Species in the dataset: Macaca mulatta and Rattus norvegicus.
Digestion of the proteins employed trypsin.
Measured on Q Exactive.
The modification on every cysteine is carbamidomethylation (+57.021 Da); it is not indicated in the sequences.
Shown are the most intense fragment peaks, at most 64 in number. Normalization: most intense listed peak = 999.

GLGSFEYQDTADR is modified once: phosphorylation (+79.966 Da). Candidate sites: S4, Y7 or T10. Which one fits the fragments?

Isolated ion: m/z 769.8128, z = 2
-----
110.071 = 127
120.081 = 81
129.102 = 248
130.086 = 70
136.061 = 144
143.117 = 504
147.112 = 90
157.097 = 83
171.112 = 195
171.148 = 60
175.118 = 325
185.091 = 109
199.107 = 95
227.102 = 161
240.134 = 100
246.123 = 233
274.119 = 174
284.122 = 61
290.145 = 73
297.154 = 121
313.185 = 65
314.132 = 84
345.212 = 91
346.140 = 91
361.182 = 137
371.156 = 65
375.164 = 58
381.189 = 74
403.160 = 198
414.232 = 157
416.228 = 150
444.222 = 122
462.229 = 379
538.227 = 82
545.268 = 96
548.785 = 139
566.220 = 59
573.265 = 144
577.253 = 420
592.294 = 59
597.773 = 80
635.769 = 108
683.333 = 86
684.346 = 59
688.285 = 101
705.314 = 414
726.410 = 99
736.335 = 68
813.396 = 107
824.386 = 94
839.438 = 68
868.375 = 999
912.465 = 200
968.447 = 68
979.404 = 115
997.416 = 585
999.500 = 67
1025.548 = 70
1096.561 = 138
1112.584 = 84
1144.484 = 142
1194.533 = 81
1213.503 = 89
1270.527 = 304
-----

Ion(s) y7 at 868.375, y8 at 997.416 and y9 at 1144.484: match for S4, no match for Y7. Evidence: y5 at 577.253, y6 at 705.314 and y7 at 868.375. Fits S4. Does not fit T10. The site turns out to be S4: GLGS[Phospho]FEYQDTADR.

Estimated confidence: 0.99
Fragment ions:
y7 868.38
y8 997.42
a2 143.12
y5 577.25
y6 705.31
y4 462.23
y1 175.12
y11-H3PO4 1270.53
b2 171.11
b6-H3PO4 573.27
y9 1144.48
y3 361.18
b5-H3PO4 444.22
b4-H3PO4 297.15
b9-H3PO4 979.40
y11-H3PO4++ 635.77
y6-NH3 688.29
y10-H3PO4 1213.50
immonium F 120.08
y2 290.15